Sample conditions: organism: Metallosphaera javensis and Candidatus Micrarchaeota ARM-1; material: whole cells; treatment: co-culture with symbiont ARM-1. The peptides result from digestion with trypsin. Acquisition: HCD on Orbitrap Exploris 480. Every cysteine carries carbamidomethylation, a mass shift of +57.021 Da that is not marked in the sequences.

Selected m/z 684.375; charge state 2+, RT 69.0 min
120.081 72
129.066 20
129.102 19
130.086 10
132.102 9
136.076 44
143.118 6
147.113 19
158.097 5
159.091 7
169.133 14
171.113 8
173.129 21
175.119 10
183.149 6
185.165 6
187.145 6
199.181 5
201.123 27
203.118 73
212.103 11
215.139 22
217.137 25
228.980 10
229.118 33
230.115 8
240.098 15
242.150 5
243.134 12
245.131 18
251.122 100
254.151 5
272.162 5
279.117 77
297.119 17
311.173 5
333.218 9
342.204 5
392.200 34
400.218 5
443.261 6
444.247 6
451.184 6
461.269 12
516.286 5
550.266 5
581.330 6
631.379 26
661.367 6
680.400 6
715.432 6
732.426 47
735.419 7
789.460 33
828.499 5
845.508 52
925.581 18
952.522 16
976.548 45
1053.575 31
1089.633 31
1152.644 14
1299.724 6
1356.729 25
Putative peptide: FMLMLTGLQSVK (almost certain)
Modified residues: none
Formula: C62H106N14O16S2
Calculated mass: 1366.7353 Da
Bond coverage: 7 of 11
Neutral mass: 1366.735 Da
Residues whose order the peaks leave open: F1-M2, G7-L8, Q9-V11
Explained peaks:
- a2, 251.122
- b2, 279.117
- imm. F, 120.081
- y8, 845.508
- y7, 732.426
- y9, 976.548
- b3, 392.200
- y10, 1089.633
- y6, 631.379
- internal ML-CO, 217.137
- internal LT, 215.139
- y1-H2O, 129.102
- y1, 147.113
- internal ML, 245.131
- y4, 461.269
- y1-NH3, 130.086
- internal GL, 171.113
- y4-H2O, 443.261
- y4-NH3, 444.247
- internal LT-CO, 187.145
- internal GL-CO, 143.118
- internal LTG, 272.162
- internal LTG-H2O, 254.151
- internal TGLQ, 400.218
- internal LQ, 242.150